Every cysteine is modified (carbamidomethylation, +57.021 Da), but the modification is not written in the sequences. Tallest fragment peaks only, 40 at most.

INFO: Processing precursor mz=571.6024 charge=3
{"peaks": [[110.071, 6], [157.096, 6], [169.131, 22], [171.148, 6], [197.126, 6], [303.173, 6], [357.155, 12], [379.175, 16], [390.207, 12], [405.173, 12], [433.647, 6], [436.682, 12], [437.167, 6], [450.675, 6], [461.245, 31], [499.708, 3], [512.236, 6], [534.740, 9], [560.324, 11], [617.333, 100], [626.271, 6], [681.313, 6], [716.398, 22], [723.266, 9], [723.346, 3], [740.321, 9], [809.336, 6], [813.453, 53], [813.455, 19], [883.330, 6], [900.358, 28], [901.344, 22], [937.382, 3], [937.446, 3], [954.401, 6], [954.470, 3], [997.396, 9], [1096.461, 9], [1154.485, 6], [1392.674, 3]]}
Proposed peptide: ICHTNNCPVGVASQR
Match probability: 99%
Modified residues: only the fixed ones
Calculated monoisotopic mass: 1711.7883 Da
Precursor mass error: -1.7 ppm
Share of listed intensity explained: 61%
Bond coverage: 10 of 14
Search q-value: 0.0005
Protein match: glutamate synthase (ferredoxin) (LOC101506279, A0A1S2XST0)
Taxon: Cicer arietinum
Measured neutral mass: 1711.785 Da
Identified fragments: 110.071 Imm-H, 157.096 int. VG, 169.131 int. PV-28, 197.126 int. PV, 303.173 y2, 390.207 y3, 450.675 b7(2+), 461.245 y4, 512.236 b4, 560.324 y5, 617.333 y6, 626.271 b5, 716.398 y7, 740.321 b6, 813.455 y8, 883.330 b7-17, 900.358 b7, 997.396 b8, 1096.461 b9

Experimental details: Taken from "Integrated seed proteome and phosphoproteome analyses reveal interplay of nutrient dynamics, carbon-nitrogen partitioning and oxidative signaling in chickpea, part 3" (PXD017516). Organism(s): Cicer arietinum. Digest: trypsin. The instrument in this experiment was TripleTOF 6600.